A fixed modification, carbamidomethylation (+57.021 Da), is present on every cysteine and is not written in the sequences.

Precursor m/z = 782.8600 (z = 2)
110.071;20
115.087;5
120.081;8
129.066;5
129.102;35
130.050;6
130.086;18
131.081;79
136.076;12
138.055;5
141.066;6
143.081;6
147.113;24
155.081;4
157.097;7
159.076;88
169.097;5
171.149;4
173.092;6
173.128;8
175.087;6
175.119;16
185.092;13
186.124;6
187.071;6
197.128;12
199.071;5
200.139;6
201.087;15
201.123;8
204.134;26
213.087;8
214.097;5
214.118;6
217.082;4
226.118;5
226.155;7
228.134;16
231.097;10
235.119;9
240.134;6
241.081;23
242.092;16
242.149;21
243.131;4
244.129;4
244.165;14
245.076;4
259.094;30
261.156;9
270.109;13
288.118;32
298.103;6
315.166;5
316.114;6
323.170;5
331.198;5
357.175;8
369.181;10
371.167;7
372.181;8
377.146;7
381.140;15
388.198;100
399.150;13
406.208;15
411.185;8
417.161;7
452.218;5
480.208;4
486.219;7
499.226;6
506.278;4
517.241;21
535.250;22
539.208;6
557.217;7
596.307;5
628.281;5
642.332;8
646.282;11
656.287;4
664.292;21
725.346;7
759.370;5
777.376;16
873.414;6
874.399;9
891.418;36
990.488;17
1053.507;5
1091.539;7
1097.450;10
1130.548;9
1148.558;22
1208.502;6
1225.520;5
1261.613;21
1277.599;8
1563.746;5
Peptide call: SAEEGTVNLEEW(+15.99)GK
Conf.: high
Other candidates: none
Modifications: oxidation on W12
Matched intensity: 67%
Bonds covered: 12 of 13
From protein: dynamin GTPase (LOC118263432, A0A9R0EG56)
Position in protein: 79-92
Order taken from the database: S1-A2
Peak labels: 147.113 = y1; 204.134 = y2; 406.208 = y3; 535.250 = y4; 664.292 = y5; 777.376 = y6; 891.418 = y7; 990.488 = y8; 1091.539 = y9; 1148.558 = y10; 1277.599 = y11; 159.076 = b2; 288.118 = b3; 417.161 = b4; 129.102 = y1-H2O; 130.086 = y1-NH3; 186.124 = y2-H2O; 388.198 = y3-H2O; 517.241 = y4-H2O; 646.282 = y5-H2O; 759.370 = y6-H2O; 873.414 = y7-H2O; 874.399 = y7-NH3; 1130.548 = y10-H2O; 141.066 = b2-H2O; 270.109 = b3-H2O; 399.150 = b4-H2O; 557.217 = b6-H2O; 656.287 = b7-H2O; 131.081 = a2; 173.092 = internal AE-CO; 173.128 = internal TV-CO; 187.071 = internal EG; 200.139 = internal NL-CO; 201.087 = internal AE; 201.123 = internal TV; 214.118 = internal VN; 228.134 = internal NL; 231.097 = internal EE-CO; 241.081 = internal EE-H2O; 259.094 = internal EE; 298.103 = internal EEG-H2O; 315.166 = internal TVN; 316.114 = internal EEG; 357.175 = internal NLE; 486.219 = internal NLEE

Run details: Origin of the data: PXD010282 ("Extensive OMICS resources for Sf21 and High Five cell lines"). Species in the dataset: Spodoptera frugiperda and Trichoplusia ni. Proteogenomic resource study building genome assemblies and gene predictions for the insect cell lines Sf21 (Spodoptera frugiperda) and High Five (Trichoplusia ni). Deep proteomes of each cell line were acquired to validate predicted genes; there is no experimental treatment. Sample details: strain: Sf21; material: cells; extract: tryptic peptides, high pH reversed-phase prefractionated; method: MaxQuant Andromeda peak list, HCD FTMS. Digest: trypsin. The software merged each recognised isotope cluster into one peak at charge 1.